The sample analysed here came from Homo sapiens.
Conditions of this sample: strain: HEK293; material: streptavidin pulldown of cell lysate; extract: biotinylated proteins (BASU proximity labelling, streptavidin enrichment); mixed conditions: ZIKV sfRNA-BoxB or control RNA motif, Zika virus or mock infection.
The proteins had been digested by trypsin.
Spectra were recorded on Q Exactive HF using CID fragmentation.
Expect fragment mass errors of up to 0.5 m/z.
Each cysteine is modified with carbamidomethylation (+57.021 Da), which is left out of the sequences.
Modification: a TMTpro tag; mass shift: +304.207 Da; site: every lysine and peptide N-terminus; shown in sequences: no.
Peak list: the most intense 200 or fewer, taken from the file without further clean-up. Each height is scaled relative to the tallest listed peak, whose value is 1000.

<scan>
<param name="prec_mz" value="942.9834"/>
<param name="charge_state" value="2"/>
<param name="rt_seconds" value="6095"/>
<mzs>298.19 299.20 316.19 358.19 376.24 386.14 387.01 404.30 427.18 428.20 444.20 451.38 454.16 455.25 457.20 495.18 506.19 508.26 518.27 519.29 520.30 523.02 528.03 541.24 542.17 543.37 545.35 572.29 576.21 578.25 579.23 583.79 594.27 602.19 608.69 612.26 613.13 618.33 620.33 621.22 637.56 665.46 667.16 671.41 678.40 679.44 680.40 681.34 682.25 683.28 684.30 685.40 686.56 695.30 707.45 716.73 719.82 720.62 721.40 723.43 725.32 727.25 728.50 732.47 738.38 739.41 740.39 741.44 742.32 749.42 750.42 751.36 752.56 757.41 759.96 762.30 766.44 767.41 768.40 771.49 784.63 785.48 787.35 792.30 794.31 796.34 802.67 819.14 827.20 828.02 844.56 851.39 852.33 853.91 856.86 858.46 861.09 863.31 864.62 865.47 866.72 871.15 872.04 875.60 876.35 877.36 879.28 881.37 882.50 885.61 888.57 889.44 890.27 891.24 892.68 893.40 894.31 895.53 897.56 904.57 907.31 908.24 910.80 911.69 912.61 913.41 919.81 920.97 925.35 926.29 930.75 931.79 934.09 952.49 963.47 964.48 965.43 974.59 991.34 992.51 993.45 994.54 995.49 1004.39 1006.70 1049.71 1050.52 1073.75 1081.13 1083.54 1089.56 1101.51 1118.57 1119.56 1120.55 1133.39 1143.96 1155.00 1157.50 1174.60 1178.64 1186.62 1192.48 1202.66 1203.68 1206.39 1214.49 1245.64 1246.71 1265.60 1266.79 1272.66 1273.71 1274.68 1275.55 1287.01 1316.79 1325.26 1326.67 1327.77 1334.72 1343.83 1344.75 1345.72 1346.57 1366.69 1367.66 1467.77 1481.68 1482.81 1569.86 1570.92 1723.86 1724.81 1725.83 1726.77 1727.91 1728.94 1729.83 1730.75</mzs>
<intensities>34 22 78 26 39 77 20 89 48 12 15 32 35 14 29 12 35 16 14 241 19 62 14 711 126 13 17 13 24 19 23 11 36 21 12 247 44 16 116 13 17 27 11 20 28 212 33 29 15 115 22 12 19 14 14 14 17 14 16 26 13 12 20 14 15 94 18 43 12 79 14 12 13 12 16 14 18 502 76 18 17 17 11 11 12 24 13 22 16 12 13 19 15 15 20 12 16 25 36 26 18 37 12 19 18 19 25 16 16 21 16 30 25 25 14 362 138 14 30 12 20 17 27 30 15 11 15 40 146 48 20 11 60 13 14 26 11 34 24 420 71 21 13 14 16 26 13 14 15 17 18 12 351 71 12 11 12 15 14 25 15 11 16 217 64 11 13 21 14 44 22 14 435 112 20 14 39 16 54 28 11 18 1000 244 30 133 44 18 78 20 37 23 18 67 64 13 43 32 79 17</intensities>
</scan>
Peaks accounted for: 316.19 is y2, 541.24 is y4, 612.26 is y5, 683.28 is y6, 796.34 is y7, 893.40 is y8, 1118.57 is y10, 1265.60 is y11, 1366.69 is y12, 1481.68 is y13, 741.44 is y13++, 404.30 is b1, 519.29 is b2, 620.33 is b3, 767.41 is b4, 864.62 is b5, 992.51 is b6, 1202.66 is b8, 1273.71 is b9, 1344.75 is b10, 1569.86 is b12, 1729.83 is b13, 298.19 is y2-H2O, 427.18 is y3-NH3, 594.27 is y5-H2O, 749.42 is b4-H2O, 974.59 is b6-H2O, 1326.67 is b10-H2O, 376.24 is a1, 739.41 is a4, 964.48 is a6, 1316.79 is a10, 934.09 is precursor-H2O++, 428.20 is y3-NH3 iso1, 520.30 is b2 iso1, 542.17 is y4 iso1, 613.13 is y5 iso1, 621.22 is b3 iso1, 684.30 is y6 iso1, 750.42 is b4-H2O iso1, 768.40 is b4 iso1, 865.47 is b5 iso1, 894.31 is y8 iso1, 993.45 is b6 iso1, 1119.56 is y10 iso1, 1203.68 is b8 iso1, 1266.79 is y11 iso1, 1274.68 is b9 iso1, 1345.72 is b10 iso1, 1367.66 is y12 iso1, 1482.81 is y13 iso1, 1570.92 is b12 iso1, 1730.75 is b13 iso1
Putative peptide: VDTFPQPLAAPQCH
How sure: 99%
Close rivals: nothing close
PTMs: only the fixed ones
Chemical formula: C78[13C]7H130N20[15N]2O24S
Precursor mass error: -0.1 ppm
Neutral mass: 1883.952 Da
Termini: one end was not made by the enzyme
Order taken from the database: P11-Q12